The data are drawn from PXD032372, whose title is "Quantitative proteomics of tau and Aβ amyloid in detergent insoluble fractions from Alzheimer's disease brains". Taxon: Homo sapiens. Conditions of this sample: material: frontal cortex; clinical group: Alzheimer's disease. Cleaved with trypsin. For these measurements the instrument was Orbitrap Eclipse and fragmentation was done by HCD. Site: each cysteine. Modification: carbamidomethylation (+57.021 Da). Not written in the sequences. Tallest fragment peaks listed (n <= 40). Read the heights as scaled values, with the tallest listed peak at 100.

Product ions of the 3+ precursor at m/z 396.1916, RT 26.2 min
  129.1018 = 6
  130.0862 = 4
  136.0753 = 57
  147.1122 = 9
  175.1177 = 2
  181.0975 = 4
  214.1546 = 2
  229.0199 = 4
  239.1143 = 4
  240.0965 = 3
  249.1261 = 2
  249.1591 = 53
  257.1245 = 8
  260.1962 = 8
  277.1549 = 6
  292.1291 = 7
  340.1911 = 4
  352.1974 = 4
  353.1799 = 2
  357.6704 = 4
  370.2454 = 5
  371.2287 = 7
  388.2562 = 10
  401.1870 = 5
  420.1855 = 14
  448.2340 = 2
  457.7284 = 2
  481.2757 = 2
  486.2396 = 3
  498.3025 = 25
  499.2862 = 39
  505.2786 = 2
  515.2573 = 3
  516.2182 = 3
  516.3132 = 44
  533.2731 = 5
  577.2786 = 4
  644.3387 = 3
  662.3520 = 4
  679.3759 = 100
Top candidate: NTGLSHELCR
Match probability: 90%
Modified residues: only the fixed ones
Molecular formula: C47H79N17O17S
Precursor mass error: -2.6 ppm
Intensity explained: 5%
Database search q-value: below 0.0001
Source protein: NCK-interacting protein with SH3 domain (NCKIPSD, Q9NZQ3)
Organism: Homo sapiens
Precursor neutral mass: 1185.553 Da
Order not shown by the fragments: N1-T2, L8-C9
Fragment matches:
  129.1018 = 6 = unknown
  130.0862 = 4 = unknown
  136.0753 = 57 = unknown
  147.1122 = 9 = unknown
  175.1177 = 2 = y1
  181.0975 = 4 = unknown
  214.1546 = 2 = unknown
  229.0199 = 4 = unknown
  239.1143 = 4 = unknown
  240.0965 = 3 = unknown
  249.1261 = 2 = unknown
  249.1591 = 53 = unknown
  257.1245 = 8 = unknown
  260.1962 = 8 = unknown
  277.1549 = 6 = unknown
  292.1291 = 7 = unknown
  340.1911 = 4 = unknown
  352.1974 = 4 = unknown
  353.1799 = 2 = unknown
  357.6704 = 4 = y5(2+)
  370.2454 = 5 = unknown
  371.2287 = 7 = unknown
  388.2562 = 10 = unknown
  401.1870 = 5 = y6(2+)
  420.1855 = 14 = unknown
  448.2340 = 2 = y3
  457.7284 = 2 = y7(2+)
  481.2757 = 2 = unknown
  486.2396 = 3 = y8(2+)
  498.3025 = 25 = unknown
  499.2862 = 39 = unknown
  505.2786 = 2 = unknown
  515.2573 = 3 = unknown
  516.2182 = 3 = unknown
  516.3132 = 44 = unknown
  533.2731 = 5 = unknown
  577.2786 = 4 = y4
  644.3387 = 3 = unknown
  662.3520 = 4 = unknown
  679.3759 = 100 = unknown